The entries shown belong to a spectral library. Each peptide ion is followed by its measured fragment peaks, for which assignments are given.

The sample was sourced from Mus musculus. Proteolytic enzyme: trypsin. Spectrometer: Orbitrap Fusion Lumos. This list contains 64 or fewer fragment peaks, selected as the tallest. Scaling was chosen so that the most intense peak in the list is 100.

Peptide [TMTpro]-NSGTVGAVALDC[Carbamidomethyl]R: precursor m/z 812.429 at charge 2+
[110.072 3]
[158.093 3] (y1-NH3)
[175.120 10] (y1)
[203.062 2]
[230.172 9]
[233.182 2]
[244.142 3]
[276.065 2] (internal DC[Carbamidomethyl])
[299.173 2] (internal GAVA)
[305.214 5] (tag ion)
[318.124 11] (y2-NH3)
[335.151 100] (y2)
[373.215 2]
[382.220 2]
[391.265 2] (a1)
[401.728 1]
[410.728 3]
[419.258 9] (b1)
[433.152 4] (y3-NH3)
[446.251 2]
[450.179 4] (y3)
[451.323 2]
[506.292 2] (b2)
[546.240 2] (y4-NH3)
[563.296 2]
[617.285 2]
[634.302 4] (y5)
[636.362 3]
[646.353 2] (b4-H2O)
[647.332 2] (b4-NH3)
[664.361 9] (b4)
[733.370 2] (y6)
[735.433 2] (a5)
[763.432 5] (b5)
[803.425 2] (prec-H2O(2+))
[803.918 2] (prec-NH3(2+))
[804.409 2] (y7)
[820.452 7] (b6)
[861.428 8] (y8)
[863.494 2] (a7)
[891.491 14] (b7)
[960.501 5] (y9)
[990.560 5] (b8)
[1061.578 6]
[1118.575 5] (y11)
[1128.566 2]
[1134.597 2]
[1205.600 6] (y12)
[1289.710 3] (b11)
[1302.632 2]
[1319.650 2]
[1376.673 2]
[1377.694 2]
[1394.704 4]
[1425.726 1]
[1445.699 3]
[1449.720 3]
[1450.712 6]
[1451.709 8]
[1452.687 3]
[1462.715 14]
[1467.731 23]
[1468.733 40]
[1496.720 2]
Match confidence: 99%

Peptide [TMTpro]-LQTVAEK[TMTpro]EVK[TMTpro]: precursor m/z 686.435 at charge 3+
[110.072 25]
[136.076 7]
[149.643 7]
[173.150 9]
[174.154 11]
[175.120 27]
[228.097 9]
[230.171 82]
[233.181 17]
[269.646 7]
[272.175 8]
[305.215 54] (tag ion)
[323.228 10]
[388.292 23]
[390.305 19] (a1)
[406.265 10]
[418.299 33] (b1)
[434.258 41]
[451.323 57] (y1)
[546.360 20] (b2)
[547.348 28]
[550.396 12] (y2)
[636.394 9]
[639.390 14]
[646.410 21]
[647.409 26] (b3)
[679.429 10] (y3)
[720.397 11]
[726.418 25]
[733.448 12]
[746.475 18] (b4)
[765.363 11]
[766.387 12]
[790.479 19]
[817.519 9] (b5)
[823.469 11]
[824.473 14]
[825.487 19]
[921.516 10]
[924.523 11]
[946.557 10] (b6)
[949.089 12]
[951.069 9]
[951.586 40]
[956.624 8]
[1026.566 12]
[1068.620 10]
[1156.699 13]
[1199.625 8]
[1211.623 21]
[1215.674 24]
[1216.682 78]
[1217.642 100]
[1223.743 8] (y5-NH3)
[1311.812 9] (y6)
[1312.857 8]
[1452.836 9]
[1728.981 7]
[1745.083 10]
[1747.027 13]
[1748.067 12]
Match confidence: 99%

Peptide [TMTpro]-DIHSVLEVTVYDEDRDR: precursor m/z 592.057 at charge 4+
[110.072 100] (H immonium)
[112.088 5] (R-NH3 immonium)
[136.076 14] (Y immonium)
[159.093 5]
[159.114 10] (internal SV-CO)
[166.061 6]
[175.120 19] (y1)
[185.166 6] (internal VL-CO)
[187.109 8] (internal SV)
[191.086 4]
[201.070 6]
[201.125 9] (internal VT)
[213.162 4] (internal VL)
[215.141 7] (internal LE-CO)
[219.081 6]
[223.630 5] (y3(2+))
[225.099 5] (internal HS)
[230.171 5]
[243.136 13] (internal LE)
[251.152 6] (internal IH)
[281.143 5] (y4(2+))
[290.145 4] (y2)
[300.140 18]
[300.189 5]
[305.217 5] (tag ion)
[318.151 7]
[321.701 6]
[335.697 22] (b3(2+))
[338.187 4] (internal IHS)
[345.664 7] (y5(2+))
[356.212 6]
[365.217 6]
[368.206 4]
[370.207 27] (b4-H2O(2+))
[379.213 17] (b4(2+))
[388.289 4]
[405.745 8]
[419.743 6] (b5-H2O(2+))
[420.243 65] (b1)
[428.237 6] (y3-H2O)
[429.235 6] (internal SVLE)
[446.247 5] (y3)
[451.324 12]
[505.329 8] (a2)
[533.328 46] (b2)
[534.239 4] (y8(2+))
[566.350 13]
[584.769 8] (y9(2+))
[634.296 11] (y10(2+))
[673.291 5] (y5-NH3)
[676.394 4]
[690.324 6] (y5)
[698.822 9] (y11(2+))
[752.429 13]
[753.431 16]
[755.368 13] (y12(2+))
[804.903 5] (y13(2+))
[848.419 7] (y14(2+))
[848.923 9] (y14(2+)+i)
[866.523 5]
[908.382 4]
[951.388 9] (y7-NH3)
[1108.496 4]
[1151.518 5] (y9-NH3)
Match confidence: 99%

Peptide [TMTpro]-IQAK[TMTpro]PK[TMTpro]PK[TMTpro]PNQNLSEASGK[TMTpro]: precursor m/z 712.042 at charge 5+
[110.072 20]
[173.151 12]
[230.171 94]
[233.181 14]
[305.217 48] (tag ion)
[323.227 49]
[388.290 29]
[418.301 49] (b1)
[451.323 54] (y1)
[461.309 17]
[508.344 79] (y2)
[525.355 32] (b4(2+))
[527.359 16]
[530.364 18]
[546.356 14] (b2)
[595.376 100] (y3)
[617.396 16] (b3)
[634.419 17]
[641.159 18]
[641.412 53]
[641.660 38]
[652.103 17]
[666.414 73] (y4)
[669.679 20]
[669.932 16]
[675.402 14]
[676.408 15]
[686.936 18]
[691.446 25]
[691.691 22]
[694.464 12]
[703.486 17]
[703.806 16]
[706.366 17]
[723.701 21]
[723.951 23]
[741.462 16] (internal PK[TMTpro]PN)
[790.542 15]
[795.461 32] (y5)
[796.455 14]
[802.837 13]
[803.172 32]
[831.857 17]
[847.023 19]
[847.269 15]
[851.018 16]
[851.270 28]
[851.518 44]
[854.881 18]
[882.489 60] (y6)
[894.583 25]
[906.428 19]
[906.942 37]
[912.551 13]
[977.158 16]
[981.471 15]
[987.485 34]
[989.503 23]
[989.994 84]
[995.583 17] (y7)
[1049.693 19] (b4)
[1077.618 14]
[1082.315 25]
[1546.417 19]
Match confidence: 99%

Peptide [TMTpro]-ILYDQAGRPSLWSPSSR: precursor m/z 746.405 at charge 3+
[101.071 14] (Q immonium)
[110.072 14]
[112.087 17] (R-NH3 immonium)
[115.087 11]
[120.082 8]
[136.076 18] (Y immonium)
[151.097 8]
[157.098 9]
[158.094 10] (y1-NH3)
[159.092 24] (W immonium)
[175.120 53] (y1)
[185.093 9]
[230.171 30]
[234.183 8]
[235.187 10]
[236.187 8]
[305.216 24] (tag ion)
[323.226 10]
[390.303 12] (a1)
[400.232 10]
[418.301 29] (b1)
[429.211 20] (y4-NH3)
[446.238 18] (y4)
[451.324 18]
[478.811 21]
[531.385 20] (b2)
[533.267 18] (y5)
[535.355 15]
[548.376 13]
[552.372 11]
[605.395 8]
[611.353 8] (b8(2+))
[628.384 8]
[628.893 9]
[681.414 9]
[705.871 10] (y13-H2O(2+))
[706.379 16]
[714.873 47] (y13(2+))
[715.374 61] (y13(2+)+i)
[719.340 13]
[807.458 8]
[809.475 20] (b4)
[910.968 15]
[929.583 8]
[998.518 8] (y9-H2O)
[999.516 8] (y9-H2O+i)
[1005.027 8]
[1016.520 58] (y9)
[1018.538 11]
[1032.550 19]
[1033.545 29]
[1038.556 8]
[1039.035 16]
[1039.551 9]
[1041.081 18]
[1041.554 69]
[1042.050 100]
[1043.036 18]
[1212.623 10] (y11-NH3)
[1284.667 10]
[1335.767 12]
[1336.759 26]
[1338.730 13]
[1690.815 8]
Match confidence: 99%